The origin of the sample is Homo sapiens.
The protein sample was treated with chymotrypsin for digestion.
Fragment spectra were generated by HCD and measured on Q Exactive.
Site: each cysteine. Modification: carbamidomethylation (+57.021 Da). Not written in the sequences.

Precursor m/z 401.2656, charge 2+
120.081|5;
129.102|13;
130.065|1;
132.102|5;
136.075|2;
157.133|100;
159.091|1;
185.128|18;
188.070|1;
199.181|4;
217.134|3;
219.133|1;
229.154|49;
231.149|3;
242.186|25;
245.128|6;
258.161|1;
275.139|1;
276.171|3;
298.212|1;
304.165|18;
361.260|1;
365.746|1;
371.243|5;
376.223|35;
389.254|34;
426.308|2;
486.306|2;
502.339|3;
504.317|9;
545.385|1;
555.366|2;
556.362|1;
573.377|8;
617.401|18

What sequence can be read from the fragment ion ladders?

Precursor: m/z 401.2656; charge: 2+; neutral mass: 800.517 Da.

y fragments, read from the C-terminus, starting with one water and one proton (19.018):
y1 132.102: +113.084 = L/I
y2 229.154: +97.052 = P
y3 376.223: +147.069 = F
y4 504.317: +128.094 = K
y5 617.401: +113.084 = L/I
From the final y ion to the full peptide (MH+): 184.12 = maybe A + L/I; order not shown

b ladder from the N-terminus, baseline proton = 1.007:
b2 185.128: +184.121 = maybe A + L/I; order not shown
b3 298.212: +113.084 = L/I
b4 426.308: +128.096 = K
b5 573.377: +147.069 = F
Difference between MH+ less water and the last b ion: 210.14 = maybe L/I + P; order not shown

These steps get as far as (184.121 Da)LKFPL, leaving the gaps open. Leu and Ile weigh the same, so both are written L.

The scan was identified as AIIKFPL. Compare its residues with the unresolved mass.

AI accounts for the 184.121 gap (calc. 184.121).
Its calculated mass is 800.516 Da, and the precursor gives 800.517.

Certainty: 0.99
Marked peaks: 120.08 Imm-F, 132.10 y1, 157.13 a2, 185.13 b2, 217.13 internal FP-CO, 229.15 y2, 242.19 internal IK, 245.13 internal FP, 276.17 internal KF, 298.21 b3, 365.75 y6++, 376.22 y3, 389.25 internal IKF, 426.31 b4, 486.31 y4-H2O, 502.34 internal IIKF, 504.32 y4, 555.37 b5-H2O, 573.38 b5, 617.40 y5